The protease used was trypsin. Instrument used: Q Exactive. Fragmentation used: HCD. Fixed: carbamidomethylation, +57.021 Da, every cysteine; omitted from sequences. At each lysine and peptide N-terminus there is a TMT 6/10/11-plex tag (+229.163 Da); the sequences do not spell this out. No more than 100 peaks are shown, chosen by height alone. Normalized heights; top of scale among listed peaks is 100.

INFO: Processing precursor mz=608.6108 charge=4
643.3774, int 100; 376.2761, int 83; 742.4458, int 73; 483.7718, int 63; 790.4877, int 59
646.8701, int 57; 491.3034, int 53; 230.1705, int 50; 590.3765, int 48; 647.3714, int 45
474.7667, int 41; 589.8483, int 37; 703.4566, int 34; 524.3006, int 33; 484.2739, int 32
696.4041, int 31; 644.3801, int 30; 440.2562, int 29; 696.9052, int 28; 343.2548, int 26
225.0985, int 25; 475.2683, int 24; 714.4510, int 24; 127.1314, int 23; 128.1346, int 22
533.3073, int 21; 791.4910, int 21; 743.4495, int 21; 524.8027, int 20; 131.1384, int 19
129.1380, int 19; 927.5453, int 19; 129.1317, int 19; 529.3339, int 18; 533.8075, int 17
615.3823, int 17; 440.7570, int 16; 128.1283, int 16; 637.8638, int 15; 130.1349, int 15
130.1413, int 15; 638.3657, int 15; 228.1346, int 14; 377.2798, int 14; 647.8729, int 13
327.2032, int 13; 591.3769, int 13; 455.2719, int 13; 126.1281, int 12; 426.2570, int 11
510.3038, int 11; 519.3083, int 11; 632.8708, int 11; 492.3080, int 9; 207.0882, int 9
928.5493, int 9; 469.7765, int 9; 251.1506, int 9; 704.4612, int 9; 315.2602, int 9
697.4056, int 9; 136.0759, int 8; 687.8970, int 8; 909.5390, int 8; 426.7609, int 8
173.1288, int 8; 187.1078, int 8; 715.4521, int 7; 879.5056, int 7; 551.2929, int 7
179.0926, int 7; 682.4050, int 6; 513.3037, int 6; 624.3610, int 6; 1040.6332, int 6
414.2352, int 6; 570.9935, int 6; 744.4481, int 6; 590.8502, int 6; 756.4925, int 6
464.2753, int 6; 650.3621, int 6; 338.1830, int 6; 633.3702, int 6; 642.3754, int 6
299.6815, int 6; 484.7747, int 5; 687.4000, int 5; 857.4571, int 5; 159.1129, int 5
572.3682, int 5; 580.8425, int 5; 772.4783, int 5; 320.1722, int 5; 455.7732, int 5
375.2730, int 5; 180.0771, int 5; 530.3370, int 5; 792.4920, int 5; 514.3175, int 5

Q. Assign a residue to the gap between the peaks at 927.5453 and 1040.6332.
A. It works out to 113.0879, which fits leucine or isoleucine (L/I) (residue mass 113.0841).

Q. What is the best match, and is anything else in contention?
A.
#1 IWNVHSVLNVLHSLVDK: very high, 99%

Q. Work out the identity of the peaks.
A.
126.1281: reporter ion
127.1314: reporter ion
128.1283: reporter ion
128.1346: reporter ion
129.1317: reporter ion
129.1380: reporter ion
130.1349: reporter ion
130.1413: reporter ion
131.1384: reporter ion
159.1129: int. SV-CO
187.1078: int. SV
207.0882: int. HS-H2O
225.0985: int. HS
228.1346: int. LN
230.1705: tag ion
251.1506: int. LH
315.2602: a1
320.1722: int. LHS-H2O
327.2032: int. VLN
338.1830: int. LHS
343.2548: b1
376.2761: y1
377.2798: y1 iso1
414.2352: int. SVLN
440.2562: b5(2+)
440.7570: b5(2+) iso1
455.2719: y6-H2O(2+)
455.7732: y6-H2O(2+) iso1
464.2753: y6(2+)
474.7667: b6-H2O(2+)
475.2683: b6-H2O(2+) iso1
483.7718: b6(2+)
484.2739: b6(2+) iso1
484.7747: b6(2+) iso2
491.3034: y2
492.3080: y2 iso1
524.3006: b7-H2O(2+)
524.8027: b7-H2O(2+) iso1
529.3339: b2
530.3370: b2 iso1
533.3073: b7(2+)
533.8075: b7(2+) iso1
580.8425: b8-H2O(2+)
589.8483: b8(2+)
590.3765: y3
591.3769: y3 iso1
615.3823: a3
637.8638: b9-H2O(2+)
638.3657: b9-H2O(2+) iso1
643.3774: b3
644.3801: b3 iso1
646.8701: b9(2+)
647.3714: b9(2+) iso1
647.8729: b9(2+) iso2
687.4000: b10-H2O(2+)
687.8970: b10-NH3(2+)
696.4041: b10(2+)
696.9052: b10(2+) iso1
697.4056: b10(2+) iso2
703.4566: y4
704.4612: y4 iso1
714.4510: a4
715.4521: a4 iso1
742.4458: b4
743.4495: b4 iso1
744.4481: b4 iso2
772.4783: y5-H2O
790.4877: y5
791.4910: y5 iso1
792.4920: y5 iso2
879.5056: b5
909.5390: y6-H2O
927.5453: y6
928.5493: y6 iso1
1040.6332: y7

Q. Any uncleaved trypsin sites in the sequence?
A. No.

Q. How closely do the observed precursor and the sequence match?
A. The calculated value is m/z 608.6111, and the resulting error is -0.5 ppm.

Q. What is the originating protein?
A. Eukaryotic translation initiation factor 3 subunit L (EIF3L, Q9Y262), residues 221 to 237.